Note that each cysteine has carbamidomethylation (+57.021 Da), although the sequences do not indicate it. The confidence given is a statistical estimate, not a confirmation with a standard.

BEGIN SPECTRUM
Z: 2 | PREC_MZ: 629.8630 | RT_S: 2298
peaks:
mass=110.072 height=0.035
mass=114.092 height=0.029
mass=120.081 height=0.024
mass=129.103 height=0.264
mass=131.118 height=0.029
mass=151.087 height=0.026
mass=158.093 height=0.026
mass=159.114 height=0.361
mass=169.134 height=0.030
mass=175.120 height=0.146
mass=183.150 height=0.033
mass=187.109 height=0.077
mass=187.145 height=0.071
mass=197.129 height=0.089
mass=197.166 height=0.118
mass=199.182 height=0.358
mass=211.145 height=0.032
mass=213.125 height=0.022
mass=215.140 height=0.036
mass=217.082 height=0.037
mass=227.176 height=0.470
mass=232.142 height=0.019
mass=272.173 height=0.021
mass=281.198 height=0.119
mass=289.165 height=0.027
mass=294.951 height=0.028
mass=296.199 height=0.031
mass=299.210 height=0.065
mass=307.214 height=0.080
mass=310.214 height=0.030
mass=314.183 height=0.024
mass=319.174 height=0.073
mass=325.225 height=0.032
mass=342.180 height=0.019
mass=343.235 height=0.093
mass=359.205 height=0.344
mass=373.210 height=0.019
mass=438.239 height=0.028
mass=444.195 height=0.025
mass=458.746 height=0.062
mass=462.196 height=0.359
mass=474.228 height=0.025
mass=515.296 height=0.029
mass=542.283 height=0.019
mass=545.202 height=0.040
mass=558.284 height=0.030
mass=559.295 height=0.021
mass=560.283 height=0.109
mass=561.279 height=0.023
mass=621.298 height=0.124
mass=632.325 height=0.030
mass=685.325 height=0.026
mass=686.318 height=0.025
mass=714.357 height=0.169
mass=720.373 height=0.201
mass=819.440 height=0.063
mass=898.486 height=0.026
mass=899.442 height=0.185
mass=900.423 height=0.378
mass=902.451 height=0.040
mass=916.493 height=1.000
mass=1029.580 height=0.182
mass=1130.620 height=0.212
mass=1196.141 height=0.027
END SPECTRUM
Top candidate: KTLPVVFDSPR (high)
Molecular formula: C58H95N15O16; Monoisotopic mass: 1257.7081 Da; Precursor mass error: +2.6 ppm; Backbone bonds with an ion: 10 of 10; Observed mass: 1257.711 Da; Order taken from the database: none
Identified fragments: 916.49 [y8] | 359.21 [y3] | 1130.62 [y10] | 720.37 [y6] | 1029.58 [y9] | 175.12 [y1] | 621.30 [y5] | 343.24 [b3] | 819.44 [y7] | 458.75 [y8(2+)] | 325.23 [b3-H2O] | 296.20 [int PVV] | 310.21 [int LPV] | 515.30 [y9(2+)] | 898.49 [y8-H2O] | 158.09 [y1-NH3] | 474.23 [y4] | 120.08 [immonium F] | 213.13 [b2-NH3] | 272.17 [y2] | 342.18 [y3-NH3]

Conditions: The sample was sourced from Homo sapiens. The experiment used HCD for fragmentation.